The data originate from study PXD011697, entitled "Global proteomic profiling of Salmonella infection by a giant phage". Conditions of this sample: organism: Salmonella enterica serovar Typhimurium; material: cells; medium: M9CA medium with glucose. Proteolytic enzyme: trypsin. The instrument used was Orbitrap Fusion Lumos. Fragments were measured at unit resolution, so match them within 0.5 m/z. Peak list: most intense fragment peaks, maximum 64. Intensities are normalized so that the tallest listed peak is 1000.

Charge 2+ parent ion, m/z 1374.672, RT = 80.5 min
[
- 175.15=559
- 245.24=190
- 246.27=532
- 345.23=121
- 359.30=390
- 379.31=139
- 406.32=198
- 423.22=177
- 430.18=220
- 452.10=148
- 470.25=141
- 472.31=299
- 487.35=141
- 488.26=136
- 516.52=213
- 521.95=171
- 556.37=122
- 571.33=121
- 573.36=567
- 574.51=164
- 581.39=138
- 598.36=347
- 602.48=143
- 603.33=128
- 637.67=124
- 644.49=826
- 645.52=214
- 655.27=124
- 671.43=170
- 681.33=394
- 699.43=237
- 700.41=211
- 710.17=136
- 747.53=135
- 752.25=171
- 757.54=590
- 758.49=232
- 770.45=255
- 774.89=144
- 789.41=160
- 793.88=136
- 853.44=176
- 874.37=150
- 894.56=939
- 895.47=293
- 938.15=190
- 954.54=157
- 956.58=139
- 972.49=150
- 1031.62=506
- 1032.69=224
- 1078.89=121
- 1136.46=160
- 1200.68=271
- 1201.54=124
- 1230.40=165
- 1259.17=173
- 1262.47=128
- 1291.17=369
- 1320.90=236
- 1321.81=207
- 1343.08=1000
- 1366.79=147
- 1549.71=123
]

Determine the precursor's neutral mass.
That works out to 2747.329 Da: (m/z − 1.00728) × 2.

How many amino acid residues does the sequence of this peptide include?
Residues: 25.

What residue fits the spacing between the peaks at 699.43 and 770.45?
They sit 71.02 apart, and that matches alanine (A) (residue mass 71.04).

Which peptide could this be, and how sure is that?
  PAGPM(ox)QTATTLDEVC(cam)EHHLATLLAR 0.90
  PAGPMQTSTTLDEVC(cam)EHHLATLLAR 0.10
More than one peptide fits the precursor and some of the fragments.

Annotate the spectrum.
- 175.15: y1
- 246.27: y2
- 359.30: y3
- 470.25: b5
- 472.31: y4
- 556.37: y5-NH3
- 573.36: y5
- 574.51: y5 isotope
- 581.39: b6-NH3
- 598.36: b6
- 644.49: y6
- 645.52: y6 isotope
- 671.43: a7
- 681.33: b7-H2O
- 699.43: b7
- 757.54: y7
- 758.49: y7 isotope
- 770.45: b8
- 774.89: y13++
- 853.44: b9-H2O
- 894.56: y8
- 895.47: y8 isotope
- 954.54: b10-H2O
- 972.49: b10
- 1031.62: y9
- 1032.69: y9 isotope
- 1200.68: b12
- 1201.54: b12 isotope
- 1262.47: y22++
- 1320.90: y11
- 1321.81: y11 isotope

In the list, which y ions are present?
y1, y2, y3, y4, y5, y6, y7, y8, y9, y11, y13 and y22.

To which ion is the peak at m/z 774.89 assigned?
Ion y13++ is the peak at m/z 774.89: the last 13 residues (EVCEHHLATLLAR), charge 2+.